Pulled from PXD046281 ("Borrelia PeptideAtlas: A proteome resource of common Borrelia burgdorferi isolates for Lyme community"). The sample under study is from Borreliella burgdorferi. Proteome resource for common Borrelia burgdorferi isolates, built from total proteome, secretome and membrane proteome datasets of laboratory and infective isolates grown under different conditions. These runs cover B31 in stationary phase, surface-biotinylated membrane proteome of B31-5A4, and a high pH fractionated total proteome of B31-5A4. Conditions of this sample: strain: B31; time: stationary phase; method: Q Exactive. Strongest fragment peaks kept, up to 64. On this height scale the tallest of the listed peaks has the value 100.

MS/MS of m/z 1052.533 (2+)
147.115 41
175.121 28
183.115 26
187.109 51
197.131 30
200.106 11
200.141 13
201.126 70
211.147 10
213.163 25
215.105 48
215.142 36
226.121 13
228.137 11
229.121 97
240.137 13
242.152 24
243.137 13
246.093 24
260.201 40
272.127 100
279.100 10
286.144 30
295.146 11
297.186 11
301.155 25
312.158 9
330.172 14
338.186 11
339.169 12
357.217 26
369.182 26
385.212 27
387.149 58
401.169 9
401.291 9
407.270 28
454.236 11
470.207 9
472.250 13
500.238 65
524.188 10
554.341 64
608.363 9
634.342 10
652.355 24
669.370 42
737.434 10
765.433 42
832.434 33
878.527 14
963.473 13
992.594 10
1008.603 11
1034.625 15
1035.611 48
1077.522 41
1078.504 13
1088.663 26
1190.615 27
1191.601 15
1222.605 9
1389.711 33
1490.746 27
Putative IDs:
* IDVGDITAQINMYDFFIK isolated at M+1 (0.90)
Residues the ladder does not order: I1-D2, V3-G4, A8-Q9
Peaks accounted for: 147.12 is y1+ +K, 260.20 is y2+ +I, 407.27 is y3+ +F, 554.34 is y4+ +F, 669.37 is y5+ +D, 832.43 is y6+ +Y, 963.47 is y7+ +M, 1077.52 is y8+ +N, 1190.62 is y9+ +I, 1389.71 is y11+ +AQ, 1490.75 is y12+ +T, 229.12 is b2+ +ID, 385.21 is b4+ +VG, 500.24 is b5+ +D, 201.13 is a2+, 357.22 is a4+, 472.25 is a5+, 272.13 is internal-DVG, 286.14 is internal-GDI, 301.16 is internal-TAQ, 312.16 is internal-DIT-H2O, 330.17 is internal-DIT, 387.15 is internal-DVGD, 524.19 is internal-NMYD, 1191.60 is y9+ 13C